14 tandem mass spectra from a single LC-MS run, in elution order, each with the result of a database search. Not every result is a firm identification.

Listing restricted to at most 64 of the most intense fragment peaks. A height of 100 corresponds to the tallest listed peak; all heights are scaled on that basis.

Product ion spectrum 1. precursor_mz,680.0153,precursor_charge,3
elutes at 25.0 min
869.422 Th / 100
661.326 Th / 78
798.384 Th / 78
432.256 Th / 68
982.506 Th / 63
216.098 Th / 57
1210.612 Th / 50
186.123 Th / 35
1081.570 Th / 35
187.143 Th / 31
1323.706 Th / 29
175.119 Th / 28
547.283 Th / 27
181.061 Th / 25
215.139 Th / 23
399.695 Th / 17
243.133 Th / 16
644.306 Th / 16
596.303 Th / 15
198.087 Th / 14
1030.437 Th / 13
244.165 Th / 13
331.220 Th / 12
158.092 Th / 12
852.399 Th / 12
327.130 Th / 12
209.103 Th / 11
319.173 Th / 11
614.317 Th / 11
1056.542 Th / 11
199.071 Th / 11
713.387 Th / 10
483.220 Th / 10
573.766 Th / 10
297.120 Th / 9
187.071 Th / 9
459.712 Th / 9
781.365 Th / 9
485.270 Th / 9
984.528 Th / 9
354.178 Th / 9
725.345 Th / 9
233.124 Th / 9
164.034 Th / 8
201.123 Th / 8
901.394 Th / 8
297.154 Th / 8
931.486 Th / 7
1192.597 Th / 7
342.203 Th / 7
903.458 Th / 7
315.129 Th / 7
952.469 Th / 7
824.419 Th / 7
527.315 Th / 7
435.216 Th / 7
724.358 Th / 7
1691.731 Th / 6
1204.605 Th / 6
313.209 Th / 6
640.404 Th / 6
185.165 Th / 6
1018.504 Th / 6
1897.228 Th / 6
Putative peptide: SQQGEGKIEVIAHNDLSGR
ID confidence: 0.99
Modifications: none; Elemental formula: C84H140N28O31; Theoretical neutral mass: 2037.0239 Da; Error: +0.1 ppm; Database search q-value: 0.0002; Observed mass: 2037.024 Da; Order not shown by the fragments: S1-Q2, Q3-K7, S17-G18
Peak labels: 869.422 is y8; 661.326 is y6; 798.384 is y7; 432.256 is y4; 982.506 is y9; 216.098 is b2; 1210.612 is y11; 186.123 is int GK; 1081.570 is y10; 1323.706 is y12; 175.119 is y1; 547.283 is y5; 215.139 is int IE-CO; 399.695 is y7 2+; 243.133 is int IE; 198.087 is b2-H2O; 158.092 is y1-NH3; 852.399 is y8-NH3; 327.130 is b3-NH3; 209.103 is int AH; 319.173 is y3; 199.071 is b2-NH3; 297.120 is int QGE-H2O; 187.071 is int GE; 781.365 is y7-NH3; 201.123 is int LS; 1192.597 is y11-H2O; 342.203 is int IEV; 903.458 is y17-NH3 2+; 315.129 is int QGE; 435.216 is y8 2+

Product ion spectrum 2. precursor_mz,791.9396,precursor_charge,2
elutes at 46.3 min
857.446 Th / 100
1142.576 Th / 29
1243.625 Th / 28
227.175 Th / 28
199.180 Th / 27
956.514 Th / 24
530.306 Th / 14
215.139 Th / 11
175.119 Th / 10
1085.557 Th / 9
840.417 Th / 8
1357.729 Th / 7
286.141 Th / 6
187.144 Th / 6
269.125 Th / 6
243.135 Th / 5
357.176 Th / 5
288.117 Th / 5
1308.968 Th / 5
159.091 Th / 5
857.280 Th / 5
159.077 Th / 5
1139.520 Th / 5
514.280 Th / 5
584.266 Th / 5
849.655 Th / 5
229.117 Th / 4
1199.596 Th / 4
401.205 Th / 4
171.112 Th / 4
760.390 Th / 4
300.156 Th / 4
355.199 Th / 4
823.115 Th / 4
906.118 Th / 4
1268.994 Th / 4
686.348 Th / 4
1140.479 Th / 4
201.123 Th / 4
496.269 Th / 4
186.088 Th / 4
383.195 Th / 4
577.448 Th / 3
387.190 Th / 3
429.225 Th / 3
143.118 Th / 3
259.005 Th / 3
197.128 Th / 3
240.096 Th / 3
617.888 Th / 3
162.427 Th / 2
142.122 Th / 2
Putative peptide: LLLTGEVPTEQQVR
ID confidence: 0.99
Modifications: none; Elemental formula: C69H119N19O23; Theoretical neutral mass: 1581.8726 Da; Error: -5.0 ppm; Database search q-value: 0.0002; Observed mass: 1581.865 Da; Order not shown by the fragments: T9-E10, Q11-V13
Peak labels: 857.446 is y7; 1142.576 is y10; 1243.625 is y11; 227.175 is b2; 199.180 is a2; 956.514 is y8; 530.306 is y4; 215.139 is int LT; 175.119 is y1; 1085.557 is y9; 840.417 is y7-NH3; 286.141 is int GEV; 187.144 is int LT-CO; 288.117 is int TGE; 159.077 is int TG; 584.266 is int PTEQQ; 229.117 is int EV; 401.205 is int LTGE; 760.390 is y6; 201.123 is int EV-CO; 387.190 is int TGEV; 429.225 is y7 2+; 197.128 is int VP

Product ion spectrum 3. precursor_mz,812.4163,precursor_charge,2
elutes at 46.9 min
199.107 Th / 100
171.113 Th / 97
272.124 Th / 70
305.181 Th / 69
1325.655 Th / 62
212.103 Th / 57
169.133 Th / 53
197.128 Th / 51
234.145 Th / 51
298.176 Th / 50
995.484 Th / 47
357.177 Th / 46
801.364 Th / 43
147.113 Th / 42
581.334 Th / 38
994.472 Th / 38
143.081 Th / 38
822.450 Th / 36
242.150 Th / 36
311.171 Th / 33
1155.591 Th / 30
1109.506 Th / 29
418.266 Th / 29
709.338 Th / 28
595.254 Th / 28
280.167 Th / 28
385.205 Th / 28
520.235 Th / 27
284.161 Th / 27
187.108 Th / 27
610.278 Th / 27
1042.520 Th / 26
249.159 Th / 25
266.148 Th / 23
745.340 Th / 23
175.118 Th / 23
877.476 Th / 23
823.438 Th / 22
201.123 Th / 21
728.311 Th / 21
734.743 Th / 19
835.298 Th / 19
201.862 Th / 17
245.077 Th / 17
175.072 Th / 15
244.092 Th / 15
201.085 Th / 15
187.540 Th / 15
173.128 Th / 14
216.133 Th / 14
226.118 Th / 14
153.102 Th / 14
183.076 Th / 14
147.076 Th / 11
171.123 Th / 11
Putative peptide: TPVSSDVDLQYIASK as its M+1 isotope
ID confidence: 0.99
Modifications: none; Elemental formula: C71H115N17O26; Theoretical neutral mass: 1621.8199 Da; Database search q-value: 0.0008; Observed mass: 1622.818 Da (M+1 peak); Order not shown by the fragments: T1-P2, S5-D8, L9-Q10
Peak labels: 199.107 is b2; 171.113 is a2; 305.181 is y3; 1325.655 is y12; 234.145 is y2; 298.176 is b3; 357.177 is int DLQ; 801.364 is b8; 147.113 is y1; 581.334 is y5; 418.266 is y4; 280.167 is b3-H2O; 385.205 is b4; 284.161 is int PVS; 266.148 is int PVS-H2O; 216.133 is y2-H2O

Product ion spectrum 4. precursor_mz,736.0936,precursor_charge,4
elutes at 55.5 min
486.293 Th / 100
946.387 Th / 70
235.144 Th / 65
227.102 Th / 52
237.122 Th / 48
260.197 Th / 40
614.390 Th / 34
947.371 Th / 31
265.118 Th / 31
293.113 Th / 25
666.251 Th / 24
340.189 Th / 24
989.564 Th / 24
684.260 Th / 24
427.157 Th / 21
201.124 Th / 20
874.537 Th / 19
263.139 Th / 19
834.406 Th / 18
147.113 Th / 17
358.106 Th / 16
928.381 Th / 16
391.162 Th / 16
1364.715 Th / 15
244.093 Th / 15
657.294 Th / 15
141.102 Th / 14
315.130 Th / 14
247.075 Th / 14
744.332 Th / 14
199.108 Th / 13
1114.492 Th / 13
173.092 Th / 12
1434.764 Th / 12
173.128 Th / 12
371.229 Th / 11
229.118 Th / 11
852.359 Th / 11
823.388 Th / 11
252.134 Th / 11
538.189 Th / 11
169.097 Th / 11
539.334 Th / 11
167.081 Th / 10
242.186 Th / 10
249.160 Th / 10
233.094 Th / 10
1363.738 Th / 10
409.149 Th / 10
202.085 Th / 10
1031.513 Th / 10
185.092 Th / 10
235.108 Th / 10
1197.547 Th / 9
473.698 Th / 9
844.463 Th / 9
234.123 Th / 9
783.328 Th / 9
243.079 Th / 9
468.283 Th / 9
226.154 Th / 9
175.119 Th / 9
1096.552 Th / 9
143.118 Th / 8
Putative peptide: YVEQHSSDPATYEMDAQDFLKPEIK
ID confidence: 0.90
Modifications: none; Elemental formula: C130H193N31O45S; Theoretical neutral mass: 2940.3488 Da; Error: -1.2 ppm; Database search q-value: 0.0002; Observed mass: 2940.345 Da; Order not shown by the fragments: Y1-V2, E3-H5, S7-D8, P9-A10, T11-Q17, F19-L20, P22-E23
Peak labels: 486.293 is y4; 946.387 is b8; 235.144 is a2; 260.197 is y2; 614.390 is y5; 340.189 is int PEI; 989.564 is y8; 427.157 is int HSSD; 874.537 is y7; 263.139 is b2; 147.113 is y1; 928.381 is b8-H2O; 391.162 is int QDF; 657.294 is b5; 315.130 is int DAQ; 744.332 is b6; 1114.492 is b10; 371.229 is y3-H2O; 242.186 is y2-H2O; 473.698 is b8 2+; 468.283 is y4-H2O

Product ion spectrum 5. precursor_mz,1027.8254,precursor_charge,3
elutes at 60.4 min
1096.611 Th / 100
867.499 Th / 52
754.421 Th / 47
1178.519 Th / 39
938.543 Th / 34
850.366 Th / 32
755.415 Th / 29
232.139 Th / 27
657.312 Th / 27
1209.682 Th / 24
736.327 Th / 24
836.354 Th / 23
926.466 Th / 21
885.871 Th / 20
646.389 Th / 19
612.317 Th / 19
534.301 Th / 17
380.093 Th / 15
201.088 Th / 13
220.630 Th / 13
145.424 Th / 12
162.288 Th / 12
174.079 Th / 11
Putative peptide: TGYYHLDGAEAYSNEAELGTAIAQSPVPR as its M+1 isotope
ID confidence: 0.90
Modifications: none; Elemental formula: C135H202N36O47; Theoretical neutral mass: 3079.4523 Da; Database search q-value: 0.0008; Observed mass: 3080.454 Da (M+1 peak); Order not shown by the fragments: T1-D7, G8-A11, Y12-E15, A16-E17, G19-T20, A23-R29
Peak labels: 1096.611 is y11; 867.499 is y8; 754.421 is y7; 1178.519 is b11; 938.543 is y9; 850.366 is b7; 1209.682 is y12; 836.354 is b15 2+; 201.088 is int AE

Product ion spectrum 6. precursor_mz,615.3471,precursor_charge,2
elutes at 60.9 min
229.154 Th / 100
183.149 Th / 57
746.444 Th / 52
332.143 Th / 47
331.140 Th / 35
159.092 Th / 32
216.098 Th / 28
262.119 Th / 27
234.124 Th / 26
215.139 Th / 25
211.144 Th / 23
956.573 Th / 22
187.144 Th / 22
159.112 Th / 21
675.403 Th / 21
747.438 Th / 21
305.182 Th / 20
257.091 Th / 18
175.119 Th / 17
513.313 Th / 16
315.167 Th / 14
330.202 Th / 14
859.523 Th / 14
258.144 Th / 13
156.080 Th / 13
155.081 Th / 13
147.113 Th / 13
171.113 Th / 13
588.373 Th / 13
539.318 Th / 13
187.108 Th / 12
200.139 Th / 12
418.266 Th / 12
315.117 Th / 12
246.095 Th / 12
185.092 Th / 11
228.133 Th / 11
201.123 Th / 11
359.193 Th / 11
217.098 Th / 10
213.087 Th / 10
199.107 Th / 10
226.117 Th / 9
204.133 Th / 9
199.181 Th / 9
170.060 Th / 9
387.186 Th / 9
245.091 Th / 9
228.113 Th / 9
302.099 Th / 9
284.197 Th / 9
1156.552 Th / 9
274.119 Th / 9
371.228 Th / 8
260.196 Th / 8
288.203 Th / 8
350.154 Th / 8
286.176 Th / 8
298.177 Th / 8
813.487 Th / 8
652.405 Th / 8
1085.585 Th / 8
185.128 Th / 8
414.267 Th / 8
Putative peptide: WSPLASGLLTGK
ID confidence: 0.99
Modifications: none; Elemental formula: C57H92N14O16; Theoretical neutral mass: 1228.6816 Da; Error: -1.6 ppm; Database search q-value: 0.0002; Observed mass: 1228.680 Da; Order not shown by the fragments: W1-S2, G7-L8
Peak labels: 746.444 is y8; 159.092 is W immonium; 216.098 is int ASG; 956.573 is y10; 675.403 is y7; 305.182 is y3; 859.523 is y9; 258.144 is int SGL; 147.113 is y1; 588.373 is y6; 539.318 is int PLASGL; 187.108 is y2-NH3; 418.266 is y4; 204.133 is y2; 284.197 is int GLL; 274.119 is b2; 371.228 is int SGLL; 286.176 is y6-NH3 2+; 298.177 is int SPL

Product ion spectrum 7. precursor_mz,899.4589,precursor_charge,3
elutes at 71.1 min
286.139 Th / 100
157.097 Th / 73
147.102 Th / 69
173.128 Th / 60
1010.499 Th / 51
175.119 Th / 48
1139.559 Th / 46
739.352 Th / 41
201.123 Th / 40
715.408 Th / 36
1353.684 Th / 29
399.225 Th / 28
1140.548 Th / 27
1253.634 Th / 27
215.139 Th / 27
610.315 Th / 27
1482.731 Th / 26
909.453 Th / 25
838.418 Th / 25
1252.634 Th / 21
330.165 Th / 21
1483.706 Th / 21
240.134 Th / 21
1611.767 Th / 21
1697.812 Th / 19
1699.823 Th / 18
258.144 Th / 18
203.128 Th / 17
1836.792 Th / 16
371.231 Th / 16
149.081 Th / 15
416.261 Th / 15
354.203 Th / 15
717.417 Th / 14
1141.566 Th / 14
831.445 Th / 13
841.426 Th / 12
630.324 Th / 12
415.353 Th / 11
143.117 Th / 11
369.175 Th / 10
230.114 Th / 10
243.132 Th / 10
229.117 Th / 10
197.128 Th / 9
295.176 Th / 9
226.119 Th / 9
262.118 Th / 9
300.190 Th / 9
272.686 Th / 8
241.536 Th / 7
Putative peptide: GVEIISGLQTSQETLETAVEFC(+57.02)KR as its M+1 isotope
ID confidence: 0.99
Modifications: carbamidomethylation on C22; Elemental formula: C115H191N31O41S; Theoretical neutral mass: 2694.3534 Da; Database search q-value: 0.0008; Observed mass: 2695.355 Da (M+1 peak); Order not shown by the fragments: G1-V2, I5-T10, S11-Q12, F21-K23
Peak labels: 286.139 is b3; 157.097 is b2; 173.128 is int IS-CO; 1010.499 is y8; 175.119 is y1; 1139.559 is y9; 739.352 is y5; 201.123 is int IS; 1353.684 is y11; 399.225 is b4; 1140.548 is y20-NH3 2+; 1253.634 is y10 isotope; 215.139 is int TL; 610.315 is y4; 1482.731 is y12; 909.453 is y7; 838.418 is y6; 1252.634 is y10; 1697.812 is y14; 258.144 is a3; 371.231 is a4; 230.114 is int QT; 243.132 is int EI; 229.117 is int VE; 197.128 is int TL-H2O

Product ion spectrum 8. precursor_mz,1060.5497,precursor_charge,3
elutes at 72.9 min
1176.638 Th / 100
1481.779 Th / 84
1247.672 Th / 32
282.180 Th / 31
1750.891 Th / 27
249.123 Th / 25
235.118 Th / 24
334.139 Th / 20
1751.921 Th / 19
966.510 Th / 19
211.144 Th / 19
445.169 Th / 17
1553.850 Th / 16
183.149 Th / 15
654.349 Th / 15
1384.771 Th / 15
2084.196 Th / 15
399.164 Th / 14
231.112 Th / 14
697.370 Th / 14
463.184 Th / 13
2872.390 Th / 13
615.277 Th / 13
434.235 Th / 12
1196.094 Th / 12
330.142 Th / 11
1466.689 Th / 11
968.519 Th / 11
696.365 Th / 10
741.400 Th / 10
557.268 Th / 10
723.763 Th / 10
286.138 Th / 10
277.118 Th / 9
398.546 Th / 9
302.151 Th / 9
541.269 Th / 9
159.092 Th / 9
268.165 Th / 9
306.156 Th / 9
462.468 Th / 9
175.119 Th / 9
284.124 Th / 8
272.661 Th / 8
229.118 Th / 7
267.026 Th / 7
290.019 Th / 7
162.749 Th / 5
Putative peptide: EFADLGAPLALGSDAPTAPHAPLGNVYVGTTR as its M+1 isotope
ID confidence: 0.90
Modifications: none; Elemental formula: C142H220N38O45; Theoretical neutral mass: 3177.6095 Da; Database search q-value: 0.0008; Observed mass: 3178.627 Da (M+1 peak); Order not shown by the fragments: E1-F2, A3-D4, L5-A18, P19-H20, P22-L23, G24-V26, Y27-V28, G29-T31
Peak labels: 1176.638 is y11; 1481.779 is y14; 1247.672 is y12; 282.180 is int APL; 249.123 is a2; 235.118 is int PH; 334.139 is int FAD; 966.510 is y9; 211.144 is int PL; 445.169 is b4-H2O; 183.149 is int PL-CO; 697.370 is y6 isotope; 463.184 is b4; 615.277 is b6-H2O; 434.235 is y4; 330.142 is b3-H2O; 696.365 is y6; 741.400 is y14 2+; 286.138 is int DLG; 277.118 is b2; 268.165 is int PLG; 306.156 is int APH; 175.119 is y1; 284.124 is int DAP; 229.118 is int DL

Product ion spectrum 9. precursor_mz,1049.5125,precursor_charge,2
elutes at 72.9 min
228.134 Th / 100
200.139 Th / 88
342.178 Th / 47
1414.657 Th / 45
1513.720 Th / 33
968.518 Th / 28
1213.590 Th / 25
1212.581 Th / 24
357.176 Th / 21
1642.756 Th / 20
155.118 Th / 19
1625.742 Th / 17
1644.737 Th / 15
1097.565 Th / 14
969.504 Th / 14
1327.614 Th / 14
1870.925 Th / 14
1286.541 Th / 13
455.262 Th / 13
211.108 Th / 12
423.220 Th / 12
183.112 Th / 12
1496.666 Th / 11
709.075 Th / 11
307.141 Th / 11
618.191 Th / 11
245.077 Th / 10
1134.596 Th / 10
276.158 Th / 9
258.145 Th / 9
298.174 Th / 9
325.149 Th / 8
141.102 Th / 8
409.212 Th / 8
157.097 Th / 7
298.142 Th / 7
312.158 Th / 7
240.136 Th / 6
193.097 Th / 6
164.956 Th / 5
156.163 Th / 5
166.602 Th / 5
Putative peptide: NINLEVSDDEFRELFEK as its M+1 isotope
ID confidence: 0.99
Modifications: none; Elemental formula: C92H141N23O33; Theoretical neutral mass: 2096.0062 Da; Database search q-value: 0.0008; Observed mass: 2097.010 Da (M+1 peak); Order not shown by the fragments: N1-I2, F11-L14, E16-K17
Peak labels: 228.134 is b2; 200.139 is a2; 342.178 is b3; 1414.657 is y11; 1513.720 is y12; 968.518 is y7; 1213.590 is y9 isotope; 1212.581 is y9; 357.176 is int NLE; 1642.756 is y13; 1625.742 is y13-NH3; 1097.565 is y8; 1327.614 is y10; 455.262 is b4; 211.108 is b2-NH3; 423.220 is y3; 245.077 is int DE; 276.158 is y2; 258.145 is y2-H2O; 325.149 is b3-NH3

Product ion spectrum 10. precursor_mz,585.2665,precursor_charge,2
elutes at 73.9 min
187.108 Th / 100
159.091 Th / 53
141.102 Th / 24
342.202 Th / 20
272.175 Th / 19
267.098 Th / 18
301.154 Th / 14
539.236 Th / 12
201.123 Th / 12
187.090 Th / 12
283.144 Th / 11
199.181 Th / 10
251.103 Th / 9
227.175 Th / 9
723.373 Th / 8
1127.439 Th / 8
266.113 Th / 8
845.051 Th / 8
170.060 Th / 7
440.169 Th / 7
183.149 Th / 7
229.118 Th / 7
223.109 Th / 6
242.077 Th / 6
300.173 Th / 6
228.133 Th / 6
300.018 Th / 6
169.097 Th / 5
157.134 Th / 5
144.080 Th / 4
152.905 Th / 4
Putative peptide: LWGDSYFNPA
ID confidence: 0.60
Observed mass: 1168.518 Da
Peak labels: 187.108 is y2; 159.091 is W immonium; 272.175 is a2; 301.154 is y3; 251.103 is int SY; 223.109 is int SY-CO; 300.173 is b2; 169.097 is y2-H2O

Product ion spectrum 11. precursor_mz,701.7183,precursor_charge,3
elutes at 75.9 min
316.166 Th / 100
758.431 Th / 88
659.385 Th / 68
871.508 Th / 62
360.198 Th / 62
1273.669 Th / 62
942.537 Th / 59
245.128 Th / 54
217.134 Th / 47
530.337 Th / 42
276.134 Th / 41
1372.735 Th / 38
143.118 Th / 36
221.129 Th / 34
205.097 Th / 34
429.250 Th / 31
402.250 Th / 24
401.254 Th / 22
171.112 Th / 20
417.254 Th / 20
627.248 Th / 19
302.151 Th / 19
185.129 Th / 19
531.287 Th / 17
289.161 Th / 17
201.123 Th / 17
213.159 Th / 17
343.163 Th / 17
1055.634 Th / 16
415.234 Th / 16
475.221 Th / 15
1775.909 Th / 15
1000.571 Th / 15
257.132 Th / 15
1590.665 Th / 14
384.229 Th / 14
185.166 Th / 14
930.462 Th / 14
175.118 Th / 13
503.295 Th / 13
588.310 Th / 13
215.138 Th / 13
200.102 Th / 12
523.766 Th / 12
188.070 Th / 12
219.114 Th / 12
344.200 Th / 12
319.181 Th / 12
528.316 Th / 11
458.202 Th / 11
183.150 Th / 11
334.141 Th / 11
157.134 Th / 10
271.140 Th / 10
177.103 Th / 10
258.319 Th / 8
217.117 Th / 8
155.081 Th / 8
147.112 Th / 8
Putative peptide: GLMPFAIVGSEEIVEIGGRK as its M+1 isotope
ID confidence: 0.90
Modifications: none; Elemental formula: C94H156N24O28S; Theoretical neutral mass: 2101.1242 Da; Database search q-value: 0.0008; Observed mass: 2102.133 Da (M+1 peak); Order not shown by the fragments: G1-L2, P4-I7, G9-E11, E12-V14, G17-R19
Peak labels: 316.166 is int PFA; 659.385 is y6; 1273.669 is y12; 530.337 is y5; 1372.735 is y13; 143.118 is a2; 429.250 is int PFAI; 171.112 is b2; 417.254 is y4; 302.151 is b3; 1000.571 is y9; 528.316 is int PFAIV; 147.112 is y1

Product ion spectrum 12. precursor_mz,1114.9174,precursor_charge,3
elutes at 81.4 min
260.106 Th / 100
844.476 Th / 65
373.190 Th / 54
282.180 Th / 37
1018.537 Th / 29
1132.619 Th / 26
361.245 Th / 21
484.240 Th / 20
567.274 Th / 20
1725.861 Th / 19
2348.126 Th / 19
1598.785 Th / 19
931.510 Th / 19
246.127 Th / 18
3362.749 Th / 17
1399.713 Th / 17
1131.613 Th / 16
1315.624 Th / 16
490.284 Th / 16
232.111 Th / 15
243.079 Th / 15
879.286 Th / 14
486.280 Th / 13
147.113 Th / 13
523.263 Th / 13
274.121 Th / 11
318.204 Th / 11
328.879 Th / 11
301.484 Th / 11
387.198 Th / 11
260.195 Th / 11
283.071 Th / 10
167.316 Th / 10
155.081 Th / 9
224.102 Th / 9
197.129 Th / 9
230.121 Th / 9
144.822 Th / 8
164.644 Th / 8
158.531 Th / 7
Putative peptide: VC(+57.02)IIQSLTMESPGRDPVVIDLSSPGSLETLK as its M+1 isotope
ID confidence: 0.90
Modifications: carbamidomethylation on C2; Elemental formula: C144H245N37O49S2; Theoretical neutral mass: 3340.7258 Da; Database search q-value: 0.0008; Observed mass: 3341.730 Da (M+1 peak); Order not shown by the fragments: V1-C2, Q5-D20, P24-L27
Peak labels: 260.106 is b2; 844.476 is y8; 373.190 is b3; 1018.537 is y10; 1132.619 is y11 isotope; 361.245 is y3; 484.240 is int PGSLE; 931.510 is y9; 246.127 is int C(+57.02)I-CO; 1131.613 is y11; 490.284 is y4; 232.111 is a2; 486.280 is b4; 147.113 is y1; 523.263 is int PGRDP; 274.121 is int C(+57.02)I; 260.195 is y2; 155.081 is int PG; 197.129 is int PV

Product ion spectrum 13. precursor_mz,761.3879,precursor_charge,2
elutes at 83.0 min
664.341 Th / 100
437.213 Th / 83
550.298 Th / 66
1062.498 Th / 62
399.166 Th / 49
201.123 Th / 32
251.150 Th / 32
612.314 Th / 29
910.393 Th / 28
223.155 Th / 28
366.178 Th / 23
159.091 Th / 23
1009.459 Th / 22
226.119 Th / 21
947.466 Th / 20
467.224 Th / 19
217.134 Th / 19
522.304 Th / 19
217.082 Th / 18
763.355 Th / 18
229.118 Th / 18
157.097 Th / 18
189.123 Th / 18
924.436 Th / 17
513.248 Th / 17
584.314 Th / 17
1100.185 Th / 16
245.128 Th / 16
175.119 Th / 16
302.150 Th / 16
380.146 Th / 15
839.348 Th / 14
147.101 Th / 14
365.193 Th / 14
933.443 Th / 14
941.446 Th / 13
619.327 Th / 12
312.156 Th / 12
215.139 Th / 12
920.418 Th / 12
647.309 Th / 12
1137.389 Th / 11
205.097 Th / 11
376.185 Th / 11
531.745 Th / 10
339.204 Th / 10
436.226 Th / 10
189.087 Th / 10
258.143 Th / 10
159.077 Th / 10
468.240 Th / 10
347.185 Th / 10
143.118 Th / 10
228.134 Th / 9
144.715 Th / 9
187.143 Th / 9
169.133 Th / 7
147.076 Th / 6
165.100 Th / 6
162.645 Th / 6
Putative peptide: DAIHINPWDLTGVA
ID confidence: 0.90
Modifications: none; Elemental formula: C69H104N18O21; Theoretical neutral mass: 1520.7623 Da; Error: -0.7 ppm; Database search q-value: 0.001; Observed mass: 1520.761 Da; Order not shown by the fragments: D1-H4, P7-W8, L10-G12, V13-A14
Peak labels: 664.341 is b6; 437.213 is b4; 550.298 is b5; 1062.498 is b9; 399.166 is int PWD; 159.091 is W immonium; 947.466 is b8; 522.304 is a5; 189.123 is y2; 365.193 is int HIN; 647.309 is b6-NH3; 258.143 is int TGV; 159.077 is a2; 228.134 is y3-H2O

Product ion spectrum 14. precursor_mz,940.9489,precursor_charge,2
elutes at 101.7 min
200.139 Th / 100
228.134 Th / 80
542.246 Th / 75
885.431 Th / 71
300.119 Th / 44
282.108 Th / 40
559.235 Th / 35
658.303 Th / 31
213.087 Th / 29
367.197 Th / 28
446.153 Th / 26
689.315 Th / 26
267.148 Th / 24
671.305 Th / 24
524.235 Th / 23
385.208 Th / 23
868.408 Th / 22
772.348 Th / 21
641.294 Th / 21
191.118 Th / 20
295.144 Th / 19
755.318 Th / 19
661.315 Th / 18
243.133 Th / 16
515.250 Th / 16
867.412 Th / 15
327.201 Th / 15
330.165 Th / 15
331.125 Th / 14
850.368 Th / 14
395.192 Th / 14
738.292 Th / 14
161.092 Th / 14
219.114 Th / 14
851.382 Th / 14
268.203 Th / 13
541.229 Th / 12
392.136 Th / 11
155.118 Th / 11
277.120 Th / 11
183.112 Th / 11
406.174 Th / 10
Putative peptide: NIVDTDNIPDSLEFFAA
ID confidence: 0.90
Modifications: none; Elemental formula: C84H125N19O30; Theoretical neutral mass: 1879.8840 Da; Error: -0.4 ppm; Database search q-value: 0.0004; Observed mass: 1879.883 Da; Order not shown by the fragments: N1-I2, D4-D6, P9-F15
Peak labels: 200.139 is a2; 228.134 is b2; 542.246 is int PDSLE; 885.431 is b8; 300.119 is int PDS; 282.108 is int PDS-H2O; 658.303 is b6; 446.153 is int DTDN; 689.315 is int PDSLEF; 868.408 is b8-NH3; 772.348 is b7; 755.318 is b7-NH3; 867.412 is b8-H2O; 327.201 is b3; 330.165 is int SLE; 331.125 is int TDN; 161.092 is y2

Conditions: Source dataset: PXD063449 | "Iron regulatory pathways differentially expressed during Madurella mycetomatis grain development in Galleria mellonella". This one is from Madurella mycetomatis. Recorded for this sample: strain: MM55; material: mycelia; treatment: iron limitation; time: 7 days; medium: iron-deplete yeast nitrogen base with glucose and glutamine, pH 6.5; extract: SDS lysate, FASP tryptic digest. The digesting enzyme was trypsin. Acquisition details: instrument Q Exactive, fragmentation HCD.